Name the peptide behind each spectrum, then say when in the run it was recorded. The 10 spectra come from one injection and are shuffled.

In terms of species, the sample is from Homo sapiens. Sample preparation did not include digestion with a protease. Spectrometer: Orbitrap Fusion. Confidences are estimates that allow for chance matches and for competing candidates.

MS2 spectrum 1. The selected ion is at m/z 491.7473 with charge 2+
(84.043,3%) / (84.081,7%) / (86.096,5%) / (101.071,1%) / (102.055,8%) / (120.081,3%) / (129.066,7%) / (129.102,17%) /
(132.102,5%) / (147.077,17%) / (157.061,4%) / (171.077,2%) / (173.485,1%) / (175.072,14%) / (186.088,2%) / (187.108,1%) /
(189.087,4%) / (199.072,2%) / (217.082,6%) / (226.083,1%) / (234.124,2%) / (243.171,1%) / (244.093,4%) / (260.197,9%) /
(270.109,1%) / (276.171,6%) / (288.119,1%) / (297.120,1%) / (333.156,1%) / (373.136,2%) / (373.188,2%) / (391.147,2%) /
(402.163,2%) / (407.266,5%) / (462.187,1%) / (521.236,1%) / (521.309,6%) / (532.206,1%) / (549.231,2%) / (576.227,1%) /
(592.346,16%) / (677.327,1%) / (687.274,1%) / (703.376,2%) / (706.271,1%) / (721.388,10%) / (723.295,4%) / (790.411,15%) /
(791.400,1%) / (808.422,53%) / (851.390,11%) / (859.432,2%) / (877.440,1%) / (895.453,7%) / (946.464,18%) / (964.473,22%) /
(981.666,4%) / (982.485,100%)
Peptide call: SSSEANFKL - confident
Fragment assignments:
(84.043,3%) (immonium E-H2O) / (84.081,7%) (immonium K-NH3) / (86.096,5%) (immonium L/I) / (101.071,1%) (unknown) / (102.055,8%) (immonium E) / (120.081,3%) (immonium F) / (129.066,7%) (unknown) / (129.102,17%) (unknown) /
(132.102,5%) (y1) / (147.077,17%) (a2) / (157.061,4%) (b2-H2O) / (171.077,2%) (unknown) / (173.485,1%) (unknown) / (175.072,14%) (b2) / (186.088,2%) (int. AN) / (187.108,1%) (unknown) /
(189.087,4%) (int. SE-CO) / (199.072,2%) (int. SE-H2O) / (217.082,6%) (int. SE) / (226.083,1%) (unknown) / (234.124,2%) (unknown) / (243.171,1%) (y2-NH3) / (244.093,4%) (b3-H2O) / (260.197,9%) (y2) /
(270.109,1%) (int. SEA-H2O) / (276.171,6%) (int. FK) / (288.119,1%) (int. SEA) / (297.120,1%) (unknown) / (333.156,1%) (int. ANF) / (373.136,2%) (b4-H2O) / (373.188,2%) (unknown) / (391.147,2%) (b4) /
(402.163,2%) (int. SEAN) / (407.266,5%) (y3) / (462.187,1%) (b5) / (521.236,1%) (unknown) / (521.309,6%) (y4) / (532.206,1%) (unknown) / (549.231,2%) (unknown) / (576.227,1%) (b6) /
(592.346,16%) (y5) / (677.327,1%) (unknown) / (687.274,1%) (unknown) / (703.376,2%) (y6-H2O) / (706.271,1%) (b7-NH3) / (721.388,10%) (y6) / (723.295,4%) (b7) / (790.411,15%) (y7-H2O) /
(791.400,1%) (y7-NH3) / (808.422,53%) (y7) / (851.390,11%) (b8) / (859.432,2%) (unknown) / (877.440,1%) (y8-H2O) / (895.453,7%) (y8) / (946.464,18%) (unknown) / (964.473,22%) (unknown) /
(981.666,4%) (unknown) / (982.485,100%) (parent)
Recorded at 46.0 min

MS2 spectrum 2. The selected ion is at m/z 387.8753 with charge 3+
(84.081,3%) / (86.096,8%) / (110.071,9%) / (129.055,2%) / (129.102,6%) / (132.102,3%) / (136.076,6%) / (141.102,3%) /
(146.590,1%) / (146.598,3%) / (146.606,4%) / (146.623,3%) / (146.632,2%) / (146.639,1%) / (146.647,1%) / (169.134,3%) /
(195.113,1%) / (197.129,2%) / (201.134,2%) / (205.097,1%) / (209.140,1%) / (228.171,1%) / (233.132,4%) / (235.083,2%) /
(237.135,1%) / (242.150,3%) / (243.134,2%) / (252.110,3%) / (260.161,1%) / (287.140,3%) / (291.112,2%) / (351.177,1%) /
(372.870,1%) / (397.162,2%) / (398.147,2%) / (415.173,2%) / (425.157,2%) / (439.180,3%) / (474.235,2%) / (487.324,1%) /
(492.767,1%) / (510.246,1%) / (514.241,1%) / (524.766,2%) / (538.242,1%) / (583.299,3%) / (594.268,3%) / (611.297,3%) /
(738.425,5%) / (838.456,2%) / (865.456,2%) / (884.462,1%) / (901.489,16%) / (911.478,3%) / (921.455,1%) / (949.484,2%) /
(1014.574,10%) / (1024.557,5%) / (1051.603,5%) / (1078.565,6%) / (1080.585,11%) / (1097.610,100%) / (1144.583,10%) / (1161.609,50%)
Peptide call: M[+15.9949]LYNHVKQL - confident
Fragment assignments:
(84.081,3%) (immonium K-NH3) / (86.096,8%) (immonium L/I) / (110.071,9%) (immonium H) / (129.055,2%) (unknown) / (129.102,6%) (unknown) / (132.102,3%) (y1) / (136.076,6%) (immonium Y) / (141.102,3%) (unknown) /
(146.590,1%) (unknown) / (146.598,3%) (unknown) / (146.606,4%) (unknown) / (146.623,3%) (unknown) / (146.632,2%) (unknown) / (146.639,1%) (unknown) / (146.647,1%) (unknown) / (169.134,3%) (unknown) /
(195.113,1%) (unknown) / (197.129,2%) (b2-CH4SO) / (201.134,2%) (unknown) / (205.097,1%) (unknown) / (209.140,1%) (unknown) / (228.171,1%) (unknown) / (233.132,4%) (a2) / (235.083,2%) (unknown) /
(237.135,1%) (unknown) / (242.150,3%) (y2-H2O) / (243.134,2%) (y2-NH3) / (252.110,3%) (unknown) / (260.161,1%) (y2) / (287.140,3%) (unknown) / (291.112,2%) (unknown) / (351.177,1%) (int. NHV) /
(372.870,1%) (unknown) / (397.162,2%) (unknown) / (398.147,2%) (unknown) / (415.173,2%) (int. YNH) / (425.157,2%) (unknown) / (439.180,3%) (unknown) / (474.235,2%) (b4-CH4SO) / (487.324,1%) (y4) /
(492.767,1%) (unknown) / (510.246,1%) (unknown) / (514.241,1%) (int. YNHV) / (524.766,2%) (unknown) / (538.242,1%) (unknown) / (583.299,3%) (unknown) / (594.268,3%) (unknown) / (611.297,3%) (b5-CH4SO) /
(738.425,5%) (y6) / (838.456,2%) (b7-CH4SO) / (865.456,2%) (unknown) / (884.462,1%) (unknown) / (901.489,16%) (y7) / (911.478,3%) (unknown) / (921.455,1%) (unknown) / (949.484,2%) (unknown) /
(1014.574,10%) (y8) / (1024.557,5%) (unknown) / (1051.603,5%) (unknown) / (1078.565,6%) (unknown) / (1080.585,11%) (unknown) / (1097.610,100%) (unknown) / (1144.583,10%) (unknown) / (1161.609,50%) (parent)
Recorded at 35.3 min

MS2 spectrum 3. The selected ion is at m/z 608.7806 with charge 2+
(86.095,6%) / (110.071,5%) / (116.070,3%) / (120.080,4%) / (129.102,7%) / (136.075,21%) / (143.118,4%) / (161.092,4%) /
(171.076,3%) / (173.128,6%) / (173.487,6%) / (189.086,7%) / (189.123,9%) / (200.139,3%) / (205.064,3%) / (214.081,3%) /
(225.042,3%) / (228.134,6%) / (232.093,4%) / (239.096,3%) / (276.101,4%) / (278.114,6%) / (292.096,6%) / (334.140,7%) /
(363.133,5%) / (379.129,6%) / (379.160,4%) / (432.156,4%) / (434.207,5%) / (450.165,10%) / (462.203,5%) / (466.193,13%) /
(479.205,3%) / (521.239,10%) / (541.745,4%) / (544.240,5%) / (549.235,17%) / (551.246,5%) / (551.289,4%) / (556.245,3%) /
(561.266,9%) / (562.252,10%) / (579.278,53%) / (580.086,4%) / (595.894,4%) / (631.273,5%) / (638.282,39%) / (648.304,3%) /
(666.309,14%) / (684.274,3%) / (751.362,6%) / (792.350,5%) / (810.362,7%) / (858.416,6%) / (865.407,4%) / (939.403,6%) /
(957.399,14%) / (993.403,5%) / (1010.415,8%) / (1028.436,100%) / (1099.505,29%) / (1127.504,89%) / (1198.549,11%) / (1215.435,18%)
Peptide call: STYNLSSGM[+15.9949]AVA - confident
Fragment assignments:
(86.095,6%) (immonium L/I) / (110.071,5%) (unknown) / (116.070,3%) (unknown) / (120.080,4%) (unknown) / (129.102,7%) (unknown) / (136.075,21%) (immonium Y) / (143.118,4%) (unknown) / (161.092,4%) (a2) /
(171.076,3%) (b2-H2O) / (173.128,6%) (unknown) / (173.487,6%) (unknown) / (189.086,7%) (b2) / (189.123,9%) (y2) / (200.139,3%) (int. NL-CO) / (205.064,3%) (int. GM[+15.9949]) / (214.081,3%) (int. SSG-H2O) /
(225.042,3%) (unknown) / (228.134,6%) (int. NL) / (232.093,4%) (int. SSG) / (239.096,3%) (unknown) / (276.101,4%) (int. GM[+15.9949]A) / (278.114,6%) (int. YN) / (292.096,6%) (int. SGM[+15.9949]) / (334.140,7%) (b3-H2O) /
(363.133,5%) (int. SGM[+15.9949]A) / (379.129,6%) (int. SSGM[+15.9949]) / (379.160,4%) (int. TYN) / (432.156,4%) (unknown) / (434.207,5%) (unknown) / (450.165,10%) (unknown) / (462.203,5%) (unknown) / (466.193,13%) (b4) /
(479.205,3%) (unknown) / (521.239,10%) (unknown) / (541.745,4%) (unknown) / (544.240,5%) (unknown) / (549.235,17%) (unknown) / (551.246,5%) (y6) / (551.289,4%) (unknown) / (556.245,3%) (unknown) /
(561.266,9%) (b5-H2O) / (562.252,10%) (b5-NH3) / (579.278,53%) (b5) / (580.086,4%) (unknown) / (595.894,4%) (unknown) / (631.273,5%) (unknown) / (638.282,39%) (y7) / (648.304,3%) (b6-H2O) /
(666.309,14%) (b6) / (684.274,3%) (unknown) / (751.362,6%) (y8) / (792.350,5%) (b8-H2O) / (810.362,7%) (b8) / (858.416,6%) (unknown) / (865.407,4%) (y9) / (939.403,6%) (unknown) /
(957.399,14%) (b9) / (993.403,5%) (unknown) / (1010.415,8%) (b10-H2O) / (1028.436,100%) (b10) / (1099.505,29%) (a11) / (1127.504,89%) (b11) / (1198.549,11%) (unknown) / (1215.435,18%) (unknown)
Recorded at 51.3 min

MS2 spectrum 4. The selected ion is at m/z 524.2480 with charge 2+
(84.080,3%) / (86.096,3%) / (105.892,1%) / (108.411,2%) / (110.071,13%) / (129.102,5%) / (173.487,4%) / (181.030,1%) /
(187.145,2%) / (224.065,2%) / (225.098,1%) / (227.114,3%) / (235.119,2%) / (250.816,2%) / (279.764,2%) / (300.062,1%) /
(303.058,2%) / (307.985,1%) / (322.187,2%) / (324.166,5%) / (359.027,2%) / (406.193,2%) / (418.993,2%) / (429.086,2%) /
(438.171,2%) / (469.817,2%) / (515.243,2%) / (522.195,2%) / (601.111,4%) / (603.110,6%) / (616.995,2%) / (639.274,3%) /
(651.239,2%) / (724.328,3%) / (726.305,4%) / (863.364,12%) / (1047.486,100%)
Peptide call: ALHSGEEPHA - confident
Fragment assignments:
(84.080,3%) (unknown) / (86.096,3%) (immonium L/I) / (105.892,1%) (unknown) / (108.411,2%) (unknown) / (110.071,13%) (immonium H) / (129.102,5%) (unknown) / (173.487,4%) (unknown) / (181.030,1%) (unknown) /
(187.145,2%) (unknown) / (224.065,2%) (unknown) / (225.098,1%) (unknown) / (227.114,3%) (y2) / (235.119,2%) (unknown) / (250.816,2%) (unknown) / (279.764,2%) (unknown) / (300.062,1%) (unknown) /
(303.058,2%) (unknown) / (307.985,1%) (unknown) / (322.187,2%) (b3) / (324.166,5%) (y3) / (359.027,2%) (unknown) / (406.193,2%) (unknown) / (418.993,2%) (unknown) / (429.086,2%) (unknown) /
(438.171,2%) (unknown) / (469.817,2%) (unknown) / (515.243,2%) (parent-H2O++) / (522.195,2%) (unknown) / (601.111,4%) (unknown) / (603.110,6%) (unknown) / (616.995,2%) (unknown) / (639.274,3%) (y6) /
(651.239,2%) (unknown) / (724.328,3%) (b7) / (726.305,4%) (y7) / (863.364,12%) (y8) / (1047.486,100%) (parent)
Recorded at 20.8 min

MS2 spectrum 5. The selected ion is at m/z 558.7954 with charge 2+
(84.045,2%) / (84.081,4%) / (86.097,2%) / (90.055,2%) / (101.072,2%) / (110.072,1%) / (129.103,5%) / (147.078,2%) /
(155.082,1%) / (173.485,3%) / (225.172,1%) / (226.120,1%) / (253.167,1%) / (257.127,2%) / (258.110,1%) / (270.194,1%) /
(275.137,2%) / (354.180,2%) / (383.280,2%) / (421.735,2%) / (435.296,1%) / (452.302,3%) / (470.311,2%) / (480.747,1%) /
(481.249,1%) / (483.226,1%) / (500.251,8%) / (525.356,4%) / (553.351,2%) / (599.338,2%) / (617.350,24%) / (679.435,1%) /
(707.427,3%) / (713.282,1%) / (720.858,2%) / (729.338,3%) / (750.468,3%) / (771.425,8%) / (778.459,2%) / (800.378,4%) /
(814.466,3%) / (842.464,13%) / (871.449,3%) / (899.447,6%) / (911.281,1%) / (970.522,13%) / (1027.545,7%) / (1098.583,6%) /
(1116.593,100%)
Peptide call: RLLSM[+15.9949]PGAQGA - confident
Fragment assignments:
(84.045,2%) (immonium Q-NH3) / (84.081,4%) (unknown) / (86.097,2%) (immonium L/I) / (90.055,2%) (y1) / (101.072,2%) (immonium Q) / (110.072,1%) (unknown) / (129.103,5%) (unknown) / (147.078,2%) (y2) /
(155.082,1%) (unknown) / (173.485,3%) (unknown) / (225.172,1%) (unknown) / (226.120,1%) (int. PGA) / (253.167,1%) (b2-NH3) / (257.127,2%) (y3-H2O) / (258.110,1%) (y3-NH3) / (270.194,1%) (b2) /
(275.137,2%) (y3) / (354.180,2%) (int. PGAQ) / (383.280,2%) (b3) / (421.735,2%) (b8++) / (435.296,1%) (unknown) / (452.302,3%) (b4-H2O) / (470.311,2%) (b4) / (480.747,1%) (unknown) /
(481.249,1%) (unknown) / (483.226,1%) (y6-NH3) / (500.251,8%) (y6) / (525.356,4%) (unknown) / (553.351,2%) (b5-CH4SO) / (599.338,2%) (b5-H2O) / (617.350,24%) (b5) / (679.435,1%) (unknown) /
(707.427,3%) (b7-CH4SO) / (713.282,1%) (unknown) / (720.858,2%) (unknown) / (729.338,3%) (unknown) / (750.468,3%) (unknown) / (771.425,8%) (b7) / (778.459,2%) (b8-CH4SO) / (800.378,4%) (unknown) /
(814.466,3%) (a8) / (842.464,13%) (b8) / (871.449,3%) (unknown) / (899.447,6%) (unknown) / (911.281,1%) (unknown) / (970.522,13%) (b9) / (1027.545,7%) (b10) / (1098.583,6%) (unknown) /
(1116.593,100%) (parent)
Recorded at 36.8 min

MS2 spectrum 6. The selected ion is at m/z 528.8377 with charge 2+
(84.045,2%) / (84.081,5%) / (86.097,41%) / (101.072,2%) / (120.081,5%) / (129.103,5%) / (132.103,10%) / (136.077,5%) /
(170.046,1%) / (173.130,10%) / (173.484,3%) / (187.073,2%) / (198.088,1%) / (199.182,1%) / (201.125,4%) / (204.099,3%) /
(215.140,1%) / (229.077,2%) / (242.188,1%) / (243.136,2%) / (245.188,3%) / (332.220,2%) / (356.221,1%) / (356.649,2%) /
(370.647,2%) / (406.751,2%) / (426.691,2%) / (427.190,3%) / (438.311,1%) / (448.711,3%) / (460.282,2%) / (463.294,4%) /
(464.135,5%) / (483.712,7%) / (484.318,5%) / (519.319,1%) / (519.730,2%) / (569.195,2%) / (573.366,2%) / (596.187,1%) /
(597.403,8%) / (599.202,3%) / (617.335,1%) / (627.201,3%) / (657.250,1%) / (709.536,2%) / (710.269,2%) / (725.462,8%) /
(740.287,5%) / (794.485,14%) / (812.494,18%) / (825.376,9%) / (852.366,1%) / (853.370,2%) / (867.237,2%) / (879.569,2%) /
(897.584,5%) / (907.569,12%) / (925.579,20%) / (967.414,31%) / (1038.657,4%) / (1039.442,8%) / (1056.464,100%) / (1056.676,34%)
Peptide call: KLLEIQSLL - fairly confident / IKEILQSLL - doubtful
Fragment assignments (first sequence):
(84.045,2%) (immonium E-H2O) / (84.081,5%) (immonium K-NH3) / (86.097,41%) (immonium L/I) / (101.072,2%) (immonium Q) / (120.081,5%) (unknown) / (129.103,5%) (unknown) / (132.103,10%) (y1) / (136.077,5%) (unknown) /
(170.046,1%) (unknown) / (173.130,10%) (unknown) / (173.484,3%) (unknown) / (187.073,2%) (unknown) / (198.088,1%) (unknown) / (199.182,1%) (unknown) / (201.125,4%) (unknown) / (204.099,3%) (unknown) /
(215.140,1%) (unknown) / (229.077,2%) (unknown) / (242.188,1%) (b2) / (243.136,2%) (unknown) / (245.188,3%) (y2) / (332.220,2%) (y3) / (356.221,1%) (int. LLE) / (356.649,2%) (unknown) /
(370.647,2%) (unknown) / (406.751,2%) (b7++) / (426.691,2%) (unknown) / (427.190,3%) (unknown) / (438.311,1%) (unknown) / (448.711,3%) (unknown) / (460.282,2%) (y4) / (463.294,4%) (b8++) /
(464.135,5%) (unknown) / (483.712,7%) (unknown) / (484.318,5%) (b4) / (519.319,1%) (unknown) / (519.730,2%) (unknown) / (569.195,2%) (unknown) / (573.366,2%) (y5) / (596.187,1%) (unknown) /
(597.403,8%) (b5) / (599.202,3%) (unknown) / (617.335,1%) (unknown) / (627.201,3%) (unknown) / (657.250,1%) (unknown) / (709.536,2%) (unknown) / (710.269,2%) (unknown) / (725.462,8%) (b6) /
(740.287,5%) (unknown) / (794.485,14%) (b7-H2O) / (812.494,18%) (b7) / (825.376,9%) (unknown) / (852.366,1%) (unknown) / (853.370,2%) (unknown) / (867.237,2%) (unknown) / (879.569,2%) (unknown) /
(897.584,5%) (a8) / (907.569,12%) (b8-H2O) / (925.579,20%) (b8) / (967.414,31%) (unknown) / (1038.657,4%) (unknown) / (1039.442,8%) (unknown) / (1056.464,100%) (unknown) / (1056.676,34%) (parent)
Recorded at 89.1 min

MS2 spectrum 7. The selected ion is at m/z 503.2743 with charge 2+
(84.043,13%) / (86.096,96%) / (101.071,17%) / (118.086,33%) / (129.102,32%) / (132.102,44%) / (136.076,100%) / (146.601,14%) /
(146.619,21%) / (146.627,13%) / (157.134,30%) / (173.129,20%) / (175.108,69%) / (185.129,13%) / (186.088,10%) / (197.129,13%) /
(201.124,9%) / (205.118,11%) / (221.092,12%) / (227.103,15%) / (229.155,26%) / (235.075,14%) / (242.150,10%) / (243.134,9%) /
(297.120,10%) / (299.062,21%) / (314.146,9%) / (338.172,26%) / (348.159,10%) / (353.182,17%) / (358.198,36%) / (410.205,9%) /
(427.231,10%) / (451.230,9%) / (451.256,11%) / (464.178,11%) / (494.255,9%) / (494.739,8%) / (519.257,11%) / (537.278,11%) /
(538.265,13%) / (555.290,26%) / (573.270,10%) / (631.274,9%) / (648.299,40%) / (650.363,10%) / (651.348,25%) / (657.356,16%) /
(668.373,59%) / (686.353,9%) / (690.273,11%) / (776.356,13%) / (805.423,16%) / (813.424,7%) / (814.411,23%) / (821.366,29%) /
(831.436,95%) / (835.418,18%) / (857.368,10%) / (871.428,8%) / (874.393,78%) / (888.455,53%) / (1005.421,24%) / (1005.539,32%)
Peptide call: QLQGQLYGV - confident
Fragment assignments:
(84.043,13%) (immonium Q-NH3) / (86.096,96%) (immonium L/I) / (101.071,17%) (a1) / (118.086,33%) (y1) / (129.102,32%) (unknown) / (132.102,44%) (unknown) / (136.076,100%) (immonium Y) / (146.601,14%) (unknown) /
(146.619,21%) (unknown) / (146.627,13%) (unknown) / (157.134,30%) (unknown) / (173.129,20%) (unknown) / (175.108,69%) (y2) / (185.129,13%) (unknown) / (186.088,10%) (int. QG) / (197.129,13%) (unknown) /
(201.124,9%) (unknown) / (205.118,11%) (unknown) / (221.092,12%) (int. YG) / (227.103,15%) (unknown) / (229.155,26%) (unknown) / (235.075,14%) (unknown) / (242.150,10%) (b2) / (243.134,9%) (unknown) /
(297.120,10%) (unknown) / (299.062,21%) (unknown) / (314.146,9%) (int. QGQ) / (338.172,26%) (y3) / (348.159,10%) (unknown) / (353.182,17%) (b3-NH3) / (358.198,36%) (unknown) / (410.205,9%) (b4-NH3) /
(427.231,10%) (b4) / (451.230,9%) (unknown) / (451.256,11%) (y4) / (464.178,11%) (unknown) / (494.255,9%) (unknown) / (494.739,8%) (unknown) / (519.257,11%) (unknown) / (537.278,11%) (b5-H2O) /
(538.265,13%) (b5-NH3) / (555.290,26%) (b5) / (573.270,10%) (unknown) / (631.274,9%) (unknown) / (648.299,40%) (unknown) / (650.363,10%) (b6-H2O) / (651.348,25%) (b6-NH3) / (657.356,16%) (unknown) /
(668.373,59%) (b6) / (686.353,9%) (unknown) / (690.273,11%) (unknown) / (776.356,13%) (unknown) / (805.423,16%) (unknown) / (813.424,7%) (b7-H2O) / (814.411,23%) (b7-NH3) / (821.366,29%) (unknown) /
(831.436,95%) (b7) / (835.418,18%) (unknown) / (857.368,10%) (unknown) / (871.428,8%) (b8-NH3) / (874.393,78%) (unknown) / (888.455,53%) (b8) / (1005.421,24%) (unknown) / (1005.539,32%) (parent)
Probably mixed in: AIYGNEPEI (2+, m/z 503.25): y1 132.102, b2 185.129, y3 358.198, b5 519.257, b6 648.299, y7 821.366, b8 874.393
Recorded at 66.3 min

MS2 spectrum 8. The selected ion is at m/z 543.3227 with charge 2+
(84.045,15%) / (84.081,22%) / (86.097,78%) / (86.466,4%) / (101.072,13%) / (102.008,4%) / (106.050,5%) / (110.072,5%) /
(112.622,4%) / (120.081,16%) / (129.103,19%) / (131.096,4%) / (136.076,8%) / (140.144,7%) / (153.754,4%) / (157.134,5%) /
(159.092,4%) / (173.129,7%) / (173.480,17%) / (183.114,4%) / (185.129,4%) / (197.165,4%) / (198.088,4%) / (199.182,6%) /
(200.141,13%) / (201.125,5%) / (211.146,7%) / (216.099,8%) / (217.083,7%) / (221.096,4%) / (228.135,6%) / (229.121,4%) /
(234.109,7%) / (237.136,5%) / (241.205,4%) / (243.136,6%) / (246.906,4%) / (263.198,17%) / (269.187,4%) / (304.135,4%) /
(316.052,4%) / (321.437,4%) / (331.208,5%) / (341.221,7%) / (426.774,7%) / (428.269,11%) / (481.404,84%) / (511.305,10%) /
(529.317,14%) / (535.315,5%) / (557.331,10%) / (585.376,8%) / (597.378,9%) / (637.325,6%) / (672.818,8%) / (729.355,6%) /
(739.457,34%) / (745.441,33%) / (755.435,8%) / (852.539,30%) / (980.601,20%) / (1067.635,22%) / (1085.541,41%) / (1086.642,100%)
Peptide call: KLWTPLLQS - confident
Fragment assignments:
(84.045,15%) (immonium Q-NH3) / (84.081,22%) (immonium K-NH3) / (86.097,78%) (immonium L/I) / (86.466,4%) (unknown) / (101.072,13%) (immonium Q) / (102.008,4%) (unknown) / (106.050,5%) (y1) / (110.072,5%) (unknown) /
(112.622,4%) (unknown) / (120.081,16%) (unknown) / (129.103,19%) (unknown) / (131.096,4%) (unknown) / (136.076,8%) (unknown) / (140.144,7%) (unknown) / (153.754,4%) (unknown) / (157.134,5%) (unknown) /
(159.092,4%) (immonium W) / (173.129,7%) (unknown) / (173.480,17%) (unknown) / (183.114,4%) (unknown) / (185.129,4%) (unknown) / (197.165,4%) (unknown) / (198.088,4%) (unknown) / (199.182,6%) (unknown) /
(200.141,13%) (unknown) / (201.125,5%) (unknown) / (211.146,7%) (unknown) / (216.099,8%) (y2-H2O) / (217.083,7%) (y2-NH3) / (221.096,4%) (unknown) / (228.135,6%) (unknown) / (229.121,4%) (unknown) /
(234.109,7%) (y2) / (237.136,5%) (unknown) / (241.205,4%) (unknown) / (243.136,6%) (unknown) / (246.906,4%) (unknown) / (263.198,17%) (unknown) / (269.187,4%) (unknown) / (304.135,4%) (unknown) /
(316.052,4%) (unknown) / (321.437,4%) (unknown) / (331.208,5%) (unknown) / (341.221,7%) (unknown) / (426.774,7%) (b7++) / (428.269,11%) (b3) / (481.404,84%) (unknown) / (511.305,10%) (b4-H2O) /
(529.317,14%) (b4) / (535.315,5%) (unknown) / (557.331,10%) (y5) / (585.376,8%) (unknown) / (597.378,9%) (unknown) / (637.325,6%) (unknown) / (672.818,8%) (unknown) / (729.355,6%) (unknown) /
(739.457,34%) (b6) / (745.441,33%) (unknown) / (755.435,8%) (unknown) / (852.539,30%) (b7) / (980.601,20%) (b8) / (1067.635,22%) (unknown) / (1085.541,41%) (unknown) / (1086.642,100%) (unknown)
Recorded at 78.4 min

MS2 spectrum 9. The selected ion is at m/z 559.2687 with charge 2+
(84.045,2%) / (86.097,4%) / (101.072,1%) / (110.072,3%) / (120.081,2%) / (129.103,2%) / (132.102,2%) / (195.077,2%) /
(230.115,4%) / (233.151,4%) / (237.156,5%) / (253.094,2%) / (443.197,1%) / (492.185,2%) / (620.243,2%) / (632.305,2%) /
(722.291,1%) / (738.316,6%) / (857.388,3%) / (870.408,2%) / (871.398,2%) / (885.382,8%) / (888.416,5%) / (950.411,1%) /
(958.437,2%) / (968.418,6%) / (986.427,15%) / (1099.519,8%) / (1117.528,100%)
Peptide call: TQQQHDFTL - confident
Fragment assignments:
(84.045,2%) (immonium Q-NH3) / (86.097,4%) (immonium L/I) / (101.072,1%) (immonium Q) / (110.072,3%) (immonium H) / (120.081,2%) (immonium F) / (129.103,2%) (unknown) / (132.102,2%) (y1) / (195.077,2%) (unknown) /
(230.115,4%) (b2) / (233.151,4%) (y2) / (237.156,5%) (unknown) / (253.094,2%) (unknown) / (443.197,1%) (b7++) / (492.185,2%) (unknown) / (620.243,2%) (unknown) / (632.305,2%) (y5) /
(722.291,1%) (unknown) / (738.316,6%) (b6) / (857.388,3%) (a7) / (870.408,2%) (y7-H2O) / (871.398,2%) (y7-NH3) / (885.382,8%) (b7) / (888.416,5%) (y7) / (950.411,1%) (unknown) /
(958.437,2%) (a8) / (968.418,6%) (b8-H2O) / (986.427,15%) (b8) / (1099.519,8%) (unknown) / (1117.528,100%) (parent)
Recorded at 46.4 min

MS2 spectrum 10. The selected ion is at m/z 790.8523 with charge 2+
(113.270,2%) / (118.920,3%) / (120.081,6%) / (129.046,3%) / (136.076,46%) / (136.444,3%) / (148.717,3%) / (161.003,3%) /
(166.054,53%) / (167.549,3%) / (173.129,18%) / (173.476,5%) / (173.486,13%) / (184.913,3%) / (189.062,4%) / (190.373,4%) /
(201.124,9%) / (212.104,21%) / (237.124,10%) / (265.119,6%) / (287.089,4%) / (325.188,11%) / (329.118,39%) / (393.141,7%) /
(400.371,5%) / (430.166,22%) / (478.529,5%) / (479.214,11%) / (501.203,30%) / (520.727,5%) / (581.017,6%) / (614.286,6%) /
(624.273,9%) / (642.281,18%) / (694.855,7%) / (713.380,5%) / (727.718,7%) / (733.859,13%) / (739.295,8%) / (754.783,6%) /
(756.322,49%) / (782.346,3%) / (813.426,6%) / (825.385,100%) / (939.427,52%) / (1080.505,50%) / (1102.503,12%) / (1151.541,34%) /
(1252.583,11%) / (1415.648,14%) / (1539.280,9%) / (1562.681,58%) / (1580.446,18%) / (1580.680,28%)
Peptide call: SLYDYNPNLATYM[+15.9949] - confident
Fragment assignments:
(113.270,2%) (unknown) / (118.920,3%) (unknown) / (120.081,6%) (unknown) / (129.046,3%) (unknown) / (136.076,46%) (immonium Y) / (136.444,3%) (unknown) / (148.717,3%) (unknown) / (161.003,3%) (unknown) /
(166.054,53%) (y1) / (167.549,3%) (unknown) / (173.129,18%) (a2) / (173.476,5%) (unknown) / (173.486,13%) (unknown) / (184.913,3%) (unknown) / (189.062,4%) (unknown) / (190.373,4%) (unknown) /
(201.124,9%) (b2) / (212.104,21%) (int. NP) / (237.124,10%) (unknown) / (265.119,6%) (y2-CH4SO) / (287.089,4%) (unknown) / (325.188,11%) (int. PNL) / (329.118,39%) (y2) / (393.141,7%) (int. DYN) /
(400.371,5%) (unknown) / (430.166,22%) (y3) / (478.529,5%) (unknown) / (479.214,11%) (b4) / (501.203,30%) (y4) / (520.727,5%) (unknown) / (581.017,6%) (unknown) / (614.286,6%) (y5) /
(624.273,9%) (b5-H2O) / (642.281,18%) (b5) / (694.855,7%) (unknown) / (713.380,5%) (unknown) / (727.718,7%) (unknown) / (733.859,13%) (unknown) / (739.295,8%) (b6-NH3) / (754.783,6%) (unknown) /
(756.322,49%) (b6) / (782.346,3%) (parent-NH3++) / (813.426,6%) (unknown) / (825.385,100%) (y7) / (939.427,52%) (y8) / (1080.505,50%) (b9) / (1102.503,12%) (y9) / (1151.541,34%) (b10) /
(1252.583,11%) (b11) / (1415.648,14%) (b12) / (1539.280,9%) (unknown) / (1562.681,58%) (unknown) / (1580.446,18%) (unknown) / (1580.680,28%) (unknown)
Recorded at 80.6 min